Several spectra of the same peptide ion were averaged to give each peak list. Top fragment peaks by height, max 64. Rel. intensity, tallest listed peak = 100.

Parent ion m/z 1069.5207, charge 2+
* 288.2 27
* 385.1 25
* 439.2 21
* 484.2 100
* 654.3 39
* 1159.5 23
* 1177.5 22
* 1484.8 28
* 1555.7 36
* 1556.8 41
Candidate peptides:
1. AFQHVASYDSAISEWLWK - 60%
Fragment assignments: b4 = 484.2 | b6 = 654.3 | b11-H2O = 1159.5 | b11 = 1177.5 | y12 = 1484.8 | y13 = 1555.7 | y13 isotope = 1556.8

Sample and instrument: The sample analysed here came from Zea mays. Fragmentation was done with HCD. Expect fragment mass errors of up to 0.5 m/z.